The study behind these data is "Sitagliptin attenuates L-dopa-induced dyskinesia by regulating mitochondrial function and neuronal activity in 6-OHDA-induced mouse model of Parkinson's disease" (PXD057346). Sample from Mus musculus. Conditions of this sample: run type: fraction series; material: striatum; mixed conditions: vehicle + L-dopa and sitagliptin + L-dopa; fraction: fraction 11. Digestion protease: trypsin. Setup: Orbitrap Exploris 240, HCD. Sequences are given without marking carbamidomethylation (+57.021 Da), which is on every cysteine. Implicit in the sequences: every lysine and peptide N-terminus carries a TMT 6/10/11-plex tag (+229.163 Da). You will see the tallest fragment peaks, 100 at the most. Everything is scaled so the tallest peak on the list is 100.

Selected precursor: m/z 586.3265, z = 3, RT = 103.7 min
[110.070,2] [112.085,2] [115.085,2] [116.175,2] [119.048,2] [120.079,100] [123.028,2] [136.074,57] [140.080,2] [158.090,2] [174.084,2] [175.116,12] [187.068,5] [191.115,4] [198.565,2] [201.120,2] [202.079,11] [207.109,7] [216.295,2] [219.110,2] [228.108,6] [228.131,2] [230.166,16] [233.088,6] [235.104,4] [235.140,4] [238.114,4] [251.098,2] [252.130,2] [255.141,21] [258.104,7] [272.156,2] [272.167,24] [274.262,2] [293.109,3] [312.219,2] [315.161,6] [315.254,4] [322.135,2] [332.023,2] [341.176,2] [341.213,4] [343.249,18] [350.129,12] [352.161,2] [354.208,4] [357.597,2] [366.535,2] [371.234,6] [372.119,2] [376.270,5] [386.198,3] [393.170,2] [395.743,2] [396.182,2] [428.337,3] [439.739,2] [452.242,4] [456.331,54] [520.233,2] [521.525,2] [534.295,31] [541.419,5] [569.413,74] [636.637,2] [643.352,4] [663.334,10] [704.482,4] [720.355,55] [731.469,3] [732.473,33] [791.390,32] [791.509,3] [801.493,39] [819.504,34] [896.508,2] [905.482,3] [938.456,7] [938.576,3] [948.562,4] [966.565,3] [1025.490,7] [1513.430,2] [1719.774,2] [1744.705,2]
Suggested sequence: LLIYSFAGEYVPR (prob. 99%)
Molecular formula: C82[13C]4H130N17[15N]O21
Error: -10.6 ppm
Cleavages seen: 12 of 12
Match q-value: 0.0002
From protein: Tyrosine-protein phosphatase non-receptor type substrate 1 (Sirpa, P97797)
Residues: 77-89
Protein's organism: Mus musculus
Neutral mass: 1755.958 Da
Residues the ladder does not order: none
Fragment ions: y1 175.116 | y2 272.167 | y3 371.234 | y4 534.295 | y5 663.334 | y6 720.355 | y7 791.390 | y8 938.456 | y9 1025.490 | b1 343.249 | b2 456.331 | b3 569.413 | b4 732.473 | b5 819.504 | b6 966.565 | y1-NH3 158.090 | y2-NH3 255.141 | y3-NH3 354.208 | b5-H2O 801.493 | b6-H2O 948.562 | a1 315.254 | a2 428.337 | a3 541.419 | a4 704.482 | a5 791.509 | a6 938.576 | int(GE) 187.068 | int(FA-CO) 191.115 | int(SF-CO) 207.109 | int(FA) 219.110 | int(YS-H2O) 233.088 | int(SF) 235.104 | int(YS) 251.098 | int(AGE) 258.104 | int(EY) 293.109 | int(GEY) 350.129 | R-NH3 immonium 112.085 | F immonium 120.079 | Y immonium 136.074 | cleaved tag 230.166